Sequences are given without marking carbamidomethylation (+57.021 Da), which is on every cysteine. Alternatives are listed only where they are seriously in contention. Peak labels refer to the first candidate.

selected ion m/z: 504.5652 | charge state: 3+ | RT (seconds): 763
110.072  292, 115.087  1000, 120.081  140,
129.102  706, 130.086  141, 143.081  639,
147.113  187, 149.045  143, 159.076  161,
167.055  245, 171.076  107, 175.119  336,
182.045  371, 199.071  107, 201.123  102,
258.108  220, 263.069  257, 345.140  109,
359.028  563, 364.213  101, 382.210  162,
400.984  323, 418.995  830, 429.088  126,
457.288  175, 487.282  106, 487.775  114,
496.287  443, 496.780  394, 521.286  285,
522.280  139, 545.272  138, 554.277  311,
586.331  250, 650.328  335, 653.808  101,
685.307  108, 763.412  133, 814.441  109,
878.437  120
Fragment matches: 175.119 -> y(1) +R | 521.286 -> y(4) +AM(ox)K | 650.328 -> y(5) +E | 763.412 -> y(6) +I | 382.210 -> y(6)++ | 878.437 -> y(7) +D | 554.277 -> y(10)++ +TGA | 685.307 -> y(12)++ +DM(ox) | 143.081 -> b(2) +AA | 258.108 -> b(3) +D | 457.288 -> y(4)-CH4SO | 586.331 -> y(5)-CH4SO | 814.441 -> y(7)-CH4SO | 522.280 -> y(10)-CH4SO++ | 545.272 -> y(10)-H2O++ | 115.087 -> a(2) | 345.140 -> internal TGAD
Best hit: AADM(ox)TGADIEAM(ox)KR
How sure: 99%
Molecular formula: C59H102N18O24S2
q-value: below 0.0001
Precursor neutral mass: 1510.674 Da

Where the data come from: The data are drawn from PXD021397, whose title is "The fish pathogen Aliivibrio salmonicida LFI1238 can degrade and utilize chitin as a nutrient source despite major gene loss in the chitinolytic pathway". The sample comes from Aliivibrio salmonicida LFI1238. Sample details: strain: LFI1238; medium: minimal medium with 1% beta-chitin as sole carbon source; time: mid-exponential phase. Proteins were cut into peptides with trypsin. Acquisition details: instrument Q Exactive, fragmentation HCD.